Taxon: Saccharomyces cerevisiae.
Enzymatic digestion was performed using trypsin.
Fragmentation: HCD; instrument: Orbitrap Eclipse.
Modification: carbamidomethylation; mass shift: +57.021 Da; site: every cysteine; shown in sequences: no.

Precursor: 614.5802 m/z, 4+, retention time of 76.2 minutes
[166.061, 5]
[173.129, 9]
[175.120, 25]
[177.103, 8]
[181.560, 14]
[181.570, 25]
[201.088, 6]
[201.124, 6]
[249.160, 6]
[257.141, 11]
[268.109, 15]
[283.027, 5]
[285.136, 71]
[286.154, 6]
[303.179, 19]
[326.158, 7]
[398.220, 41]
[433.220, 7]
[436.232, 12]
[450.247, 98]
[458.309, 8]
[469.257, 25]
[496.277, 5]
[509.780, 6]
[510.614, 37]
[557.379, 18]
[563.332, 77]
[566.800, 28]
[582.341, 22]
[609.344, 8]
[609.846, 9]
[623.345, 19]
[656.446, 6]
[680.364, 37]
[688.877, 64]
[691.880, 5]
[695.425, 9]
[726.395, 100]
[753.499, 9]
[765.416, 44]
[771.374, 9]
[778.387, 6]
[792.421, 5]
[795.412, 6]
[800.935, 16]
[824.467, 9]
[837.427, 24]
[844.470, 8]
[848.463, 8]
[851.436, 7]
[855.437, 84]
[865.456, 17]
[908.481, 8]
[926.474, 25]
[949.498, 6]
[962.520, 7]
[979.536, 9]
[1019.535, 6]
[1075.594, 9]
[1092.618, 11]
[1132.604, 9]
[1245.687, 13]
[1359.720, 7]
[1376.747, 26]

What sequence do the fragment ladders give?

Precursor neutral mass is 2454.292 Da (m/z 614.5802, charge state 4+).

From a start of water plus a proton (19.018), the y ions read from the C-terminal end:
y1 175.120: +156.102 = R
y2 303.179: +128.059 = Q
y3 450.247: +147.068 = F
y4 563.332: +113.085 = L/I
y5 726.395: +163.063 = Y
y6 855.437: +129.042 = E
y7 926.474: +71.037 = A
From the last y ion up to MH+: 1528.82 = an unread stretch

b ions in order from the N-terminus, measured from a proton (1.007):
b2 285.136: +284.129 = possibly F + H (order not shown)
b3 398.220: +113.084 = L/I
b4 469.257: +71.037 = A
b5 582.341: +113.084 = L/I
b6 695.425: +113.084 = L/I
b7 824.467: +129.042 = E
b? 1245.687: +421.220 = an unread stretch
b? 1359.720: +114.033 = N

Between the cleavages of b 1359.720 and y 926.474, by the precursor mass: 170.11 = possibly A + V, or G + L/I (order not shown)

From these steps alone: (284.129 Da)LALLE(421.220 Da)N(170.11 Da)AEYLFQR. Read L as L or I.

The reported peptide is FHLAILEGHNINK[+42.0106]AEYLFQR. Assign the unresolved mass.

284.129: FH, 284.127 by calculation
421.220: GHNI, 421.207 by calculation
170.11: K[+42.0106], 170.106 by calculation
Calculated mass 2454.281 Da; observed 2454.292 Da.

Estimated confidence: confident, 99%
Peaks accounted for: 175.120 = y1; 303.179 = y2; 450.247 = y3; 563.332 = y4; 726.395 = y5; 855.437 = y6; 926.474 = y7; 285.136 = b2; 398.220 = b3; 469.257 = b4; 582.341 = b5; 695.425 = b6; 824.467 = b7; 509.780 = b9(2+); 566.800 = b10(2+); 1245.687 = b11; 623.345 = b11(2+); 1359.720 = b12; 680.364 = b12(2+); 765.416 = b13(2+); 510.614 = b13(3+); 800.935 = b14(2+); 865.456 = b15(2+); 286.154 = y2-NH3; 433.220 = y3-NH3; 837.427 = y6-H2O; 792.421 = b14-NH3(2+); 257.141 = a2; 201.088 = AE internal